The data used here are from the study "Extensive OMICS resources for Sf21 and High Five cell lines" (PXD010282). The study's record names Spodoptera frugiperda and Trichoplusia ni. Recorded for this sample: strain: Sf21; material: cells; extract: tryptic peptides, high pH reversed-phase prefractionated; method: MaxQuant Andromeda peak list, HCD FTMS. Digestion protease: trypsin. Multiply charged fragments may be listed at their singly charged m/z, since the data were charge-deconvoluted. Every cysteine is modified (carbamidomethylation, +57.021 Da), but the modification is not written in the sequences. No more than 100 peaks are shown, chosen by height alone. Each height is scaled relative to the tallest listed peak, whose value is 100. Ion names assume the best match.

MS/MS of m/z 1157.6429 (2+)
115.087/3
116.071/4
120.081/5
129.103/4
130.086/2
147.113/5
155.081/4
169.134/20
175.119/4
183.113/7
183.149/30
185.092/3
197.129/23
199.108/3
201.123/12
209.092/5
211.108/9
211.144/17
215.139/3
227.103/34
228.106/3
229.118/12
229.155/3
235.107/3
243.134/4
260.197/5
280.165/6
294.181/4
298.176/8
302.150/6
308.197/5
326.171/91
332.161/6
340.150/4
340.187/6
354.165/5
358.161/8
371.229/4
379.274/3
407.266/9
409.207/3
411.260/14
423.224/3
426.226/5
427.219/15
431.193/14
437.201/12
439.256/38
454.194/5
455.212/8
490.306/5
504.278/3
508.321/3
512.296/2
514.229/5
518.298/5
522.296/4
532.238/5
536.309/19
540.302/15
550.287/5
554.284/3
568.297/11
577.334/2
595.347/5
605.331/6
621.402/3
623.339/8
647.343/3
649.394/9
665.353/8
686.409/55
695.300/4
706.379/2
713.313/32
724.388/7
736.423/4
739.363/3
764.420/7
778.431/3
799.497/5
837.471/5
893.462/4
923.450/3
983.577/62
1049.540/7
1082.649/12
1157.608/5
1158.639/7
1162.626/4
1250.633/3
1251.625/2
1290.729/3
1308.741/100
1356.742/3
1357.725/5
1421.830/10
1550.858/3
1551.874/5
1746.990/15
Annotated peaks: y1-H2O 129.103, y1-NH3 130.086, y1 147.113, a2 201.123, b2-H2O 211.108, b2 229.118, y2 260.197, internal PSL-H2O 280.165, internal PSL 298.176, internal PLP 308.197, internal VEP 326.171, b3-H2O 340.150, internal EPL 340.187, b3 358.161, y3-H2O 371.229, internal PLPV 407.266, internal LPSL 411.260, internal PEVP 423.224, a4 427.219, b4-H2O 437.201, internal VEPL 439.256, b4 455.212, internal PLPVE 536.309, a5 540.302, b5-H2O 550.287, b5 568.297, internal PSLPSL 595.347, internal PEVPSL 623.339, b6-H2O 647.343, internal PLPVEI 649.394, b6 665.353, y6 686.409, a7 736.423, b7 764.420, y7 799.497, b8 893.462, y9 983.577, y10 1082.649, y12-H2O 1290.729, y12 1308.741, y13 1421.830, y14 1550.858, y14+i 1551.874, y16 1746.990
Assignment: EVEPLPVEIPEVPSLPSLEIK (prob. 99%)
Precursor error: -0.3 ppm; Bonds covered: 14 of 20; Residues the ladder does not order: E1-V2, P10-E11, P13-S14, P16-E19